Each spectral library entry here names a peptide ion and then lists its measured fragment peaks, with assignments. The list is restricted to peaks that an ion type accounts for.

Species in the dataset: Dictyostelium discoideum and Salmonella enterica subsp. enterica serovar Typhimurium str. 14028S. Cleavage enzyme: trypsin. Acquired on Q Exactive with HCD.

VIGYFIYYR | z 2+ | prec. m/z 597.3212
[981.477, 100] y7;
[185.164, 82] a2;
[120.080, 30] imm(F);
[761.394, 26] y5;
[213.159, 19] b2;
[136.075, 18] imm(Y);
[175.118, 14] y1;
[614.327, 11] y4;
[270.179, 11] b3;
[501.245, 9] y3;
[484.217, 9] y3-NH3;
[924.455, 8] y6;
[1094.556, 7] y8;
[481.243, 6] int. IGYF;
[233.164, 5] int. FI-CO;
[321.153, 4] y2-NH3;
[143.117, 4] int. IG-CO;
[193.096, 4] int. GY-CO;
[171.113, 2] int. IG;
[338.181, 2] y2;
[261.158, 2] int. FI;
[964.448, 2] y7-NH3;
[158.092, 2] y1-NH3;
[334.176, 2] int. IGY;
[221.091, 2] int. GY
Estimated probability: 99%

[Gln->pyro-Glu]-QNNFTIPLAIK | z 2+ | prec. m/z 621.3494
[541.368, 100] y5;
[340.125, 50] b3;
[120.080, 44] imm(F);
[755.496, 39] y7;
[282.179, 35] int. PLA;
[570.223, 27] b5-H2O;
[654.450, 24] y6;
[395.263, 14] int. IPLA;
[129.102, 14] y1-H2O;
[130.086, 11] y1-NH3;
[331.231, 11] y3;
[147.112, 10] y1;
[571.205, 10] b5-NH3;
[260.195, 9] y2;
[211.141, 9] int. IP;
[323.098, 8] b3-NH3;
[226.082, 8] b2;
[183.148, 8] int. IP-CO
Estimated probability: 99%